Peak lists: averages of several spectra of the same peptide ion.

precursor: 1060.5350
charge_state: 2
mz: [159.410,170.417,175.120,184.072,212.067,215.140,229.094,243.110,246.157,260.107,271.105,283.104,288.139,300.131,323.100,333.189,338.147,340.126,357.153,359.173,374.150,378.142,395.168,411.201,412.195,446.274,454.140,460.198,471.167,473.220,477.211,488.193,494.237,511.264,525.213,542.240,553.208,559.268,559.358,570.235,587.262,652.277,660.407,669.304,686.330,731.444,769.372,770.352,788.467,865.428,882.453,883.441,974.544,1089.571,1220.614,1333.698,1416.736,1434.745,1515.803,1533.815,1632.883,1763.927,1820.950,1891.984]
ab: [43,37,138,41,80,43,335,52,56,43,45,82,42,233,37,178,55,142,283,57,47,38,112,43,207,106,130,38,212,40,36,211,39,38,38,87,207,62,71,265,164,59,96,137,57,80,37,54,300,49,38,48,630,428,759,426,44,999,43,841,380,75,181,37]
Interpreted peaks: y1 175.120 | y2 246.157 | y3 333.189 | y4 446.274 | y5 559.358 | y6 660.407 | y7 731.444 | y8 788.467 | y9 974.544 | y10 1089.571 | y11 1220.614 | y12 1333.698 | y13 1434.745 | y14 1533.815 | y15 1632.883 | y16 1763.927 | y17 1820.950 | y18 1891.984 | b2 229.094 | b3 300.131 | b4 357.153 | b5 488.193 | b6 587.262 | b7 686.330 | y13-H2O 1416.736 | y14-H2O 1515.803 | b2-NH3 212.067 | b3-NH3 283.104 | b4-NH3 340.126 | b5-NH3 471.167 | b6-NH3 570.235 | b7-NH3 669.304 | b8-H2O 769.372 | b8-NH3 770.352 | b9-NH3 883.441 | a5 460.198 | a6 559.268 | internal-TL 215.140 | internal-NAG 243.110 | internal-AGM 260.107 | internal-GMV 288.139 | internal-AGMV 359.173 | internal-NAGM 374.150
Putative IDs:
  NNAGMVVTLMDWGATLLSAR 0.99
Mods: none
Formula: C91H150N26O28S2
Monoisotopic mass: 2119.0554 Da
Explained intensity: 86%
Taxon: Escherichia coli
Stretches of unproven order: none

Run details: Species of origin: Escherichia coli. Acquired with HCD fragmentation.